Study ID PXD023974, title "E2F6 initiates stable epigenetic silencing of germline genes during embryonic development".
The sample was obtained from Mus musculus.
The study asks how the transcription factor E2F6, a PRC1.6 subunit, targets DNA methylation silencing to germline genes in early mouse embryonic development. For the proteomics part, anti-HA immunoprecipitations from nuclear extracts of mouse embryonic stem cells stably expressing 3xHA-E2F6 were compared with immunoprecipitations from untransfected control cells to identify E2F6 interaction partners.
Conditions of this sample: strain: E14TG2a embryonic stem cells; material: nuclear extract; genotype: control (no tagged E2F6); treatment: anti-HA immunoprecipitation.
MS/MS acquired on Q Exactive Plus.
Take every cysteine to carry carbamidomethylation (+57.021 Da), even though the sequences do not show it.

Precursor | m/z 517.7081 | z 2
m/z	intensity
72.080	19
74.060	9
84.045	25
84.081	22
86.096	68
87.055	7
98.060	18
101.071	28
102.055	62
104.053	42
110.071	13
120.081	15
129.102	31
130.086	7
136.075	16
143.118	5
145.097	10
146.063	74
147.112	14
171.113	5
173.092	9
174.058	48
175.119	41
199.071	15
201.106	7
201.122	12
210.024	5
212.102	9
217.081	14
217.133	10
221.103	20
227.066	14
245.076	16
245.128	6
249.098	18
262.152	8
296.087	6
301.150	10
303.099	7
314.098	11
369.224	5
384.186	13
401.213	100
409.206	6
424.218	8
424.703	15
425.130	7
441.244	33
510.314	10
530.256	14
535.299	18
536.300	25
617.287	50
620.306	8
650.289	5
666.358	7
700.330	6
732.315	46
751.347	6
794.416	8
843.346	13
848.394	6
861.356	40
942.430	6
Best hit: (+42.01)-MEDSEPER [very high]
Mods: acetylation on the N-terminus
Elemental formula: C40H63N11O19S
Theoretical neutral mass: 1033.4022 Da
Observed mass: 1033.402 Da
Annotated peaks: 175.119 [y1 +R]; 401.213 [y3 +PE]; 530.256 [y4 +E]; 617.287 [y5 +S]; 732.315 [y6 +D]; 861.356 [y7 +E]; 174.058 [b1 +(+42.01)-M]; 303.099 [b2 +E]; 384.186 [y3-NH3]; 843.346 [y7-H2O]; 146.063 [a1]; 84.045 [imm E-H2O]; 102.055 [imm E]; 104.053 [imm M]